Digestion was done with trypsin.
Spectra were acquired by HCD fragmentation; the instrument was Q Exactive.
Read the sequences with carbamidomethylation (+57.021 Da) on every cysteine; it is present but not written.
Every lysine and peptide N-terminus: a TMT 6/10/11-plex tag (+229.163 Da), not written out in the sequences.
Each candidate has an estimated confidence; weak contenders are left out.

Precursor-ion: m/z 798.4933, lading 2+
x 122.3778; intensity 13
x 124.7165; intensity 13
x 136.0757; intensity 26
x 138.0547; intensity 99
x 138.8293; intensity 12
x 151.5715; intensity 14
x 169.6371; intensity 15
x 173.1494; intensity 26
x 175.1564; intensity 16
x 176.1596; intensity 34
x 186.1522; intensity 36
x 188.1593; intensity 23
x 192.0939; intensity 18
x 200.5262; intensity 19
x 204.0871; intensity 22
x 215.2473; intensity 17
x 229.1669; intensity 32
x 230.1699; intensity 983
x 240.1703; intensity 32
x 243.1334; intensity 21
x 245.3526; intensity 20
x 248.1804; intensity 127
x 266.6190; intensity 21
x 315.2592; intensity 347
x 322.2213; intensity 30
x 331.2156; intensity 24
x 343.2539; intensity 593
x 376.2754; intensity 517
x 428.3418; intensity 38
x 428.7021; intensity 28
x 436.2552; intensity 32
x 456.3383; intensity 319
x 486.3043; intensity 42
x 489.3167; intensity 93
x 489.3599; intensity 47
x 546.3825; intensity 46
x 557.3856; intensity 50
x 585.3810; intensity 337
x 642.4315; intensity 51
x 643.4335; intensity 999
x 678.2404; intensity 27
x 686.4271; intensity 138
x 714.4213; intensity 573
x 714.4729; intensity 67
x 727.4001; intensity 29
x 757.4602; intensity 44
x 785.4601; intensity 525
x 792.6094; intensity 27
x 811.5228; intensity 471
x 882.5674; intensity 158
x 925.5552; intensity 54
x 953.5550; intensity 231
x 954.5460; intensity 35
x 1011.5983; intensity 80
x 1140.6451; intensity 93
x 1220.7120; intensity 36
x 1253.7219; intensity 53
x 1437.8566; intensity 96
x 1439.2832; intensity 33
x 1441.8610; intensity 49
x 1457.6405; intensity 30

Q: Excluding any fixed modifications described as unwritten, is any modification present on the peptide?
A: No modification to report.

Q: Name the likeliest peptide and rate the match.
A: IIEEAPAPGIK, probability 99%

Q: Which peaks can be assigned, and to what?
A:
  643.4335 y4
  230.1699 intact tag
  343.2539 b1
  714.4213 b4
  785.4601 b5
  376.2754 y1
  811.5228 y6
  315.2592 a1
  585.3810 b3
  456.3383 b2
  953.5550 b7
  882.5674 y7
  686.4271 a4
  1140.6451 y9
  1011.5983 y8
  714.4729 y5
  925.5552 a7
  1253.7219 y10
  557.3856 a3
  489.3599 y2
  546.3825 y3
  757.4602 a5
  428.3418 a2
  1220.7120 b10
  436.2552 PAPGI internal
  243.1334 IE internal

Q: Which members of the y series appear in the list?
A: y1, y2, y3, y4, y5, y6, y7, y8, y9 and y10.

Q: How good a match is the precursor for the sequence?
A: Theory gives m/z 798.4923; the error is then +1.3 ppm.